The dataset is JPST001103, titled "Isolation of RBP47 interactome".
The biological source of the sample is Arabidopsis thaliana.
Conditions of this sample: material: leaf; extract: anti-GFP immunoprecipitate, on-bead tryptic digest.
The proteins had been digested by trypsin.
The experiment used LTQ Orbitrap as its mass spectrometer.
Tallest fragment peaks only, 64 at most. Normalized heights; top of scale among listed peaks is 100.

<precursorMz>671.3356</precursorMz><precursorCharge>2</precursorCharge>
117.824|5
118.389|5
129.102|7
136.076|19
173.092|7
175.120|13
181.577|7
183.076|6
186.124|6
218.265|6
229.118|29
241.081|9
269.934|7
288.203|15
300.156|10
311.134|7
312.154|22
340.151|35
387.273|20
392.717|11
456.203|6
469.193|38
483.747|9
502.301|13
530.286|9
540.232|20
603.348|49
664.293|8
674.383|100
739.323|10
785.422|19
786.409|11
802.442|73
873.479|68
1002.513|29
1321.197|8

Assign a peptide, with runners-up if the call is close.
[Gln->pyro-Glu]-QEVEAQATDVLR (0.99)

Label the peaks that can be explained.
int. AT (173.092), y1 (175.120), int. EV (229.118), b2 (241.081), y2 (288.203), int. VEA (300.156), a3 (312.154), b3 (340.151), y3 (387.273), y7-H2O++ (392.717), b4 (469.193), y4 (502.301), b5 (540.232), y5 (603.348), y6 (674.383), b7 (739.323), y7-NH3 (785.422), y7 (802.442), y8 (873.479), y9 (1002.513)